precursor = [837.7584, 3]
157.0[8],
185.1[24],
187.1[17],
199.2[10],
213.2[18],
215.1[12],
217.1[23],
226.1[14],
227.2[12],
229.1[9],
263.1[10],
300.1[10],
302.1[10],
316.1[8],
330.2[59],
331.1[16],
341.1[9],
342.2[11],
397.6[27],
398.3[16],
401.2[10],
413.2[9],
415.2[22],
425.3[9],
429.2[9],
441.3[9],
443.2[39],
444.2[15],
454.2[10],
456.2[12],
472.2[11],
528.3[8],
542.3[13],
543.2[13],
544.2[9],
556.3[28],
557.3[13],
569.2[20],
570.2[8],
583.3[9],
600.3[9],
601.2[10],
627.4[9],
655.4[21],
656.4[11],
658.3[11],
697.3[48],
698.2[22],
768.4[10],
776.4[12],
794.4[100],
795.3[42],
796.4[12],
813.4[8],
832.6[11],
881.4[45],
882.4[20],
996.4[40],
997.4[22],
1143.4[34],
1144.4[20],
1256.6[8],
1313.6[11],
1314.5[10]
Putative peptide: TDLLIVLSDVEGLFDSPPGSDDAK(+8.01)
Probability correct: 99%
Next best: none
Modified residues: a heavy SILAC label on K24
Formula: C104[13C]6H175N23[15N]2O41
Calculated monoisotopic mass: 2510.2519 Da
Explained intensity: 68%
Bonds covered: 18 of 23
Protein match: Delta-1-pyrroline-5-carboxylate synthase (ALDH18A1, P54886)
Species: Homo sapiens
Residues whose order the peaks leave open: T1-D2, S8-E11, A23-K24
Matched peaks: 226.1: y2+, 341.1: y3+, 456.2: y4+, 543.2: y5+, 600.3: y6+, 697.3: y7+, 794.4: y8+, 881.4: y9+, 441.3: y9++, 996.4: y10+, 1143.4: y11+, 1256.6: y12+, 1313.6: y13+, 217.1: b2+, 330.2: b3+, 443.2: b4+, 556.3: b5+, 655.4: b6+, 768.4: b7+, 776.4: y8-H2O+, 425.3: b4-H2O+, 302.1: a3+, 415.2: a4+, 528.3: a5+, 627.4: a6+, 444.2: b4+ isotope, 557.3: b5+ isotope, 656.4: b6+ isotope, 698.2: y7+ isotope, 795.3: y8+ isotope, 882.4: y9+ isotope, 997.4: y10+ isotope, 1144.4: y11+ isotope, 1314.5: y13+ isotope

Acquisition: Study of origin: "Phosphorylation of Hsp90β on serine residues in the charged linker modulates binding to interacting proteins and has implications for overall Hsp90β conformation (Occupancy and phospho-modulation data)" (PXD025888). Species: Homo sapiens. Which instrument? Orbitrap Fusion. Fragment m/z values are accurate only to about 0.5.